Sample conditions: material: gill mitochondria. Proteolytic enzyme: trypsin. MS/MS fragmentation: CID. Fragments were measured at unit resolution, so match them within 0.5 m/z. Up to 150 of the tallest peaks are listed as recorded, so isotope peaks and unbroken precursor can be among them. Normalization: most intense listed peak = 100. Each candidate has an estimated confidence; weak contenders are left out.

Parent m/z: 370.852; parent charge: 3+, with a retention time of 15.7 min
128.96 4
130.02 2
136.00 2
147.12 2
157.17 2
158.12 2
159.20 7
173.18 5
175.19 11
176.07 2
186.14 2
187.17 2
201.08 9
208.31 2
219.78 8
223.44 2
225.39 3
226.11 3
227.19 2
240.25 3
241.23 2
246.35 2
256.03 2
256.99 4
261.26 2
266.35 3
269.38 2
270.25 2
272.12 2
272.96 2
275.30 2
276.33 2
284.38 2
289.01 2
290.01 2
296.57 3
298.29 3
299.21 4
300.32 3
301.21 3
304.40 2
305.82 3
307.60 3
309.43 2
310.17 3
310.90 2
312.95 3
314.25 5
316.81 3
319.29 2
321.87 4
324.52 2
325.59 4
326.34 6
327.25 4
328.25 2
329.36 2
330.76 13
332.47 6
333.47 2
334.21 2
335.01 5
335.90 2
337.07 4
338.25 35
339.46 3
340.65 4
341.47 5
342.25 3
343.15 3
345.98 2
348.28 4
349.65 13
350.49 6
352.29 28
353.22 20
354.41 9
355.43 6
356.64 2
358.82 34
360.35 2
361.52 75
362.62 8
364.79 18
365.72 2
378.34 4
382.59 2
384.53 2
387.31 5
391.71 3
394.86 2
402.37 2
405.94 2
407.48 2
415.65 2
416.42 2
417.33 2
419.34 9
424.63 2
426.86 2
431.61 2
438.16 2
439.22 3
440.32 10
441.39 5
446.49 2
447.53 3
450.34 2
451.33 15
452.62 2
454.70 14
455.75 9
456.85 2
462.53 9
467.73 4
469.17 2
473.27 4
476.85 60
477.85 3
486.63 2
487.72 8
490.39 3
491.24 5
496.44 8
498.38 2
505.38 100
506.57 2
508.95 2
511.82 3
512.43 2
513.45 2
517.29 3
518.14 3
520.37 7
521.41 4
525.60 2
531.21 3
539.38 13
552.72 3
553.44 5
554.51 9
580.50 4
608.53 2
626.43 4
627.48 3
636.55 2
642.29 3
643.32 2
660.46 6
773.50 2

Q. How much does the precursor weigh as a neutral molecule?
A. That works out to 1109.534 Da: (m/z − 1.00728) × 3.

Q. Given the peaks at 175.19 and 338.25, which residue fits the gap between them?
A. The two peaks differ by 163.06; this matches tyrosine (Y), residue mass 163.06.

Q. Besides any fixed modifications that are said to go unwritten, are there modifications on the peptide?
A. None.

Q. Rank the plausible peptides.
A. TGDKEELYR 0.99

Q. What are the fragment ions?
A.
- b2, 159.20
- y1, 175.19
- b6^2+, 330.76
- y2, 338.25
- y6^2+, 419.34
- y3, 451.33
- y7^2+, 476.85
- y8-H2O^2+, 496.44
- y8^2+, 505.38
- b5, 531.21
- b7, 773.50